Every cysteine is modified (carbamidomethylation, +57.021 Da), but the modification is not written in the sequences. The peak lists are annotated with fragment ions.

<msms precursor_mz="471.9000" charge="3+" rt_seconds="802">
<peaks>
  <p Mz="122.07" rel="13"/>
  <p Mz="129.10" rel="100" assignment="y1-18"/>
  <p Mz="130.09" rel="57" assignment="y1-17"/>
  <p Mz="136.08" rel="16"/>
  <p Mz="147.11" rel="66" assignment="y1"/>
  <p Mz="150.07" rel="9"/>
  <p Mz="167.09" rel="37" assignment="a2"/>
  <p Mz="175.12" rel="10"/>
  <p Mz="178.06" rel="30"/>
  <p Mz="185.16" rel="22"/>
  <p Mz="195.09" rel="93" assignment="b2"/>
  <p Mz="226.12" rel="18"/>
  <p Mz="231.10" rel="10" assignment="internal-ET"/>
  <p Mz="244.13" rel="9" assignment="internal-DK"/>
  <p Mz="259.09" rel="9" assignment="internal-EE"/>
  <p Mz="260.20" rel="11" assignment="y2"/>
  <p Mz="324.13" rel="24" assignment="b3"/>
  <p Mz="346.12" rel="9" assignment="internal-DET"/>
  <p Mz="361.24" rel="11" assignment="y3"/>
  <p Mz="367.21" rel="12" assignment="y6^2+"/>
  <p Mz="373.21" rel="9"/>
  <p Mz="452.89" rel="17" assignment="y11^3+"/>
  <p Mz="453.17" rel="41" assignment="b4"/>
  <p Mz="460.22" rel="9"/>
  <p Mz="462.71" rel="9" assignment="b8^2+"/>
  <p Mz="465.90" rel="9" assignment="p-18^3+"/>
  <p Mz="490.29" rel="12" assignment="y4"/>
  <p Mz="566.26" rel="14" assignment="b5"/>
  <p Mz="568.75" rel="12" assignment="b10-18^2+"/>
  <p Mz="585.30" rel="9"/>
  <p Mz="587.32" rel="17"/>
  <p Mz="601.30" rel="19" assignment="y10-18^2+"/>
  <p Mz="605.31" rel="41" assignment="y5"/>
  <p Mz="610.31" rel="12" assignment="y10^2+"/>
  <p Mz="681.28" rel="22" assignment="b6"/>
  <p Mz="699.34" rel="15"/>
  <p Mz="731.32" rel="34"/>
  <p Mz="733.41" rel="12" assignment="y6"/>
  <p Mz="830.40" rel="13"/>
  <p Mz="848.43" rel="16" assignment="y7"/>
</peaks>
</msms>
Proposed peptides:
1) GHEEIDKDETLK (confidence 99%)
PTMs: none | Molecular formula: C59H96N16O24 | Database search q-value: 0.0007 | Order not fixed by the main ion series: none

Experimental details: Digestion was done with trypsin. Instrument and fragmentation method: Q Exactive HF, HCD.